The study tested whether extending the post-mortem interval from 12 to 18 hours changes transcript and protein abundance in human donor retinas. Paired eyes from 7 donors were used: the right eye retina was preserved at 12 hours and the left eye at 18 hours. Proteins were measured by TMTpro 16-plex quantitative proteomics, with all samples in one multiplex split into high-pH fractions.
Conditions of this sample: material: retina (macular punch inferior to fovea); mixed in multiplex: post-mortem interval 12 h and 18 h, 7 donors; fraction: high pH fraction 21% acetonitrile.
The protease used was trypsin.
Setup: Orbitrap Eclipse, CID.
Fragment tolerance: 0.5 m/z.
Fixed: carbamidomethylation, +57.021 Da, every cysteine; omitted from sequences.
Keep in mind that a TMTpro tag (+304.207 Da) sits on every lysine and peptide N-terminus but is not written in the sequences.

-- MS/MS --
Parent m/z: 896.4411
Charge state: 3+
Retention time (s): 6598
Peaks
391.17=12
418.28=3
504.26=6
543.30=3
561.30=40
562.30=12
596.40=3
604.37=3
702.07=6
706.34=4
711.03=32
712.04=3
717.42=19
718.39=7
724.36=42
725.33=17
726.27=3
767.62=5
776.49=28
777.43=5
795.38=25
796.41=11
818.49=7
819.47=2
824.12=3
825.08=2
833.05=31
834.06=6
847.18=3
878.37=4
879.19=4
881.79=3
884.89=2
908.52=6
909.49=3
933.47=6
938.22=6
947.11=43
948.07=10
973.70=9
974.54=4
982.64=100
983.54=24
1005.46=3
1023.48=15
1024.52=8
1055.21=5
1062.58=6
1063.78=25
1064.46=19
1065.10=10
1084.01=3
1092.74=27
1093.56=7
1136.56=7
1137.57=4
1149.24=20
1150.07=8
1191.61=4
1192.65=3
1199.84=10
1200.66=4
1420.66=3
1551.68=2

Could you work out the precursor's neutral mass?
The m/z less the proton mass (1.00728), all multiplied by 3, is 2686.301 Da.

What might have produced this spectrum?
LDAITDEENDMLDLAYGLTDR - 99%

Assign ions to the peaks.
mz,ion
982.64,b15++
947.11,b14++
724.36,y6+
561.30,y5+
711.03,b10++
833.05,b12++
776.49,b11++
1092.74,b17++
795.38,y7+
1063.78,b16++
1149.24,b18++
717.42,b4+
725.33,y6+ isotope
1023.48,y9+
391.17,y3+
562.30,y5+ isotope
796.41,y7+ isotope
1199.84,b19++
973.70,b15-H2O++
1024.52,y9+ isotope
1136.56,y10+
818.49,b5+
718.39,b4+ isotope
933.47,b6+
1062.58,b7+
908.52,y8+
504.26,y4+
1191.61,b8+
1137.57,y10+ isotope
706.34,y6-H2O+
1420.66,b10+
543.30,y5-H2O+
604.37,b3+
1005.46,y9-H2O+
909.49,y8+ isotope
418.28,b1+
1192.65,b8+ isotope
1551.68,b11+
819.47,b5+ isotope

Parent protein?
Adrenodoxin, mitochondrial (FDX1, P10109), residues 127 to 147.

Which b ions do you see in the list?
b1, b3, b4, b5, b6, b7, b8, b10, b11, b12, b14, b15, b16, b17, b18 and b19.

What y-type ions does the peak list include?
y3, y4, y5, y6, y7, y8, y9 and y10.

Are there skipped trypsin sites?
No, none.